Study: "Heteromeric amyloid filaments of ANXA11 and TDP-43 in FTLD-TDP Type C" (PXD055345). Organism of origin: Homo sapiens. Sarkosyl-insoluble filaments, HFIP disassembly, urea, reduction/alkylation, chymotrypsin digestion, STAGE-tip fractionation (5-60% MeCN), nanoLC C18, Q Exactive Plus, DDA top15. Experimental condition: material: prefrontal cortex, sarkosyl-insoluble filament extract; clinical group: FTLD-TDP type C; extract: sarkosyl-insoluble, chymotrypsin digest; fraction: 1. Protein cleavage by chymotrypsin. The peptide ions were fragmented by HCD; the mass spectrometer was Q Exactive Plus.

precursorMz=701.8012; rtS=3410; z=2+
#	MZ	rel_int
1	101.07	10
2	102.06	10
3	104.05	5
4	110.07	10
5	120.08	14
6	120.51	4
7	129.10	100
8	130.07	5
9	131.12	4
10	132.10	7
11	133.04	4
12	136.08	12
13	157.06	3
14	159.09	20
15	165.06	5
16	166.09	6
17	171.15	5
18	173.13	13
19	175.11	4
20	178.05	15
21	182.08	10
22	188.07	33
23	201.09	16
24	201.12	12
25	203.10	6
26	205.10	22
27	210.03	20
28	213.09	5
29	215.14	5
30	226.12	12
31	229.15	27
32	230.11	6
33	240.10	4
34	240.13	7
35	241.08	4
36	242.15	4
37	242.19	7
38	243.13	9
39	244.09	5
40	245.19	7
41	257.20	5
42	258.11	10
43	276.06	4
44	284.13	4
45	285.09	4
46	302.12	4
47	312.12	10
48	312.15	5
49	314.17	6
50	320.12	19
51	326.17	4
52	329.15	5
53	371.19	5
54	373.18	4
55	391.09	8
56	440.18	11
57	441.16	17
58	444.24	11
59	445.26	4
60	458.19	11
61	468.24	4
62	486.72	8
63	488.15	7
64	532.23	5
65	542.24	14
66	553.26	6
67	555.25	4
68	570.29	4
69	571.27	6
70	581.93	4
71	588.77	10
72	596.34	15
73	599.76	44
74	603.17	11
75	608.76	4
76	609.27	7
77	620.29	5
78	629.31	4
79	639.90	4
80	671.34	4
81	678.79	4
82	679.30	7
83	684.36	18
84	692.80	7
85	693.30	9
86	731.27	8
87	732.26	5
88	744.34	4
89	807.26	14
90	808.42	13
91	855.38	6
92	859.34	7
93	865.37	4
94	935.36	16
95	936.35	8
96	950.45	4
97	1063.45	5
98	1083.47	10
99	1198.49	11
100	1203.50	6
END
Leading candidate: [-17.0265]-QDIKKPDC[+57.0215]DDW
Est. probability: 0.99
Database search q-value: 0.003 | Protein's organism: Homo sapiens | Neutral mass: 1401.588 Da
Assignments:
101.07,Imm-Q
133.04,Imm-C(cam)
159.09,Imm-W
205.10,y1
302.12,y2-18
312.15,a3
320.12,y2
391.09,internal DC[+57.0215]D
468.24,b4
488.15,internal PDC[+57.0215]D
532.23,y8^2
542.24,b9^2
588.77,y9^2
596.34,b5
599.76,b10^2
603.17,internal PDC[+57.0215]DD
692.80,prec-18^2
693.30,prec-17^2
807.26,y6
808.42,b7
935.36,y7
950.45,b8-18
1063.45,y8
1083.47,b9
1198.49,b10